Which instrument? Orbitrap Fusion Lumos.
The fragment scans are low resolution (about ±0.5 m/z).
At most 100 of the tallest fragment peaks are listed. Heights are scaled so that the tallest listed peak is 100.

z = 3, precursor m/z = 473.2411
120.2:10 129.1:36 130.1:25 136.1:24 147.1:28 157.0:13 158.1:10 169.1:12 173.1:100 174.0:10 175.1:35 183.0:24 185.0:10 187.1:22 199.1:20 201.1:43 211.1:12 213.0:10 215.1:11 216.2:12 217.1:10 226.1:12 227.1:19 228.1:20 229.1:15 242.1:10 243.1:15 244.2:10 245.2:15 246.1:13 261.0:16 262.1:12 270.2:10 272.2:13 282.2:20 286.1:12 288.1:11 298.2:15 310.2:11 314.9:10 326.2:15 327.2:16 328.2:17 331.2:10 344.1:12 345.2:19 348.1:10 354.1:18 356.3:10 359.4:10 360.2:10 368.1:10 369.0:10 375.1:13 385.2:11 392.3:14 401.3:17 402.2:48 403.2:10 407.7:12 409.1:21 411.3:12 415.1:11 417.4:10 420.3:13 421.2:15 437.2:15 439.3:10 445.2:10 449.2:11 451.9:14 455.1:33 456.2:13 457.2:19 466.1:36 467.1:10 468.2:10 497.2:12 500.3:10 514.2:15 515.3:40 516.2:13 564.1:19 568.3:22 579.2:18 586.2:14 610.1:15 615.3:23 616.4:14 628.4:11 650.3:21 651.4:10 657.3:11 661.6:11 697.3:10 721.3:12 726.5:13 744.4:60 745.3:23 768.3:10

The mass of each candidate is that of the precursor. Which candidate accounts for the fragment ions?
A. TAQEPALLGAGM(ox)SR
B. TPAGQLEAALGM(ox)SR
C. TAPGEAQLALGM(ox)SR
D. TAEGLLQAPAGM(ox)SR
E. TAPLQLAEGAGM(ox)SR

Option B. Matched ions (b and y): 6 for A, 15 for B, 11 for C, 7 for D and 6 for E.

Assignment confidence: high
Annotated peaks: 466.1 is y4, 175.1 is y1, 455.1 is b5, 568.3 is b6, 650.3 is y6, 409.1 is y3, 199.1 is b2, 579.2 is y5, 327.2 is b4, 437.2 is b5-H2O, 157.0 is y1-H2O, 420.3 is b9++, 456.2 is b5 iso1, 721.3 is y7, 262.1 is y2, 467.1 is y4 iso1, 697.3 is b7, 768.3 is b8, 651.4 is y6 iso1, 242.1 is a3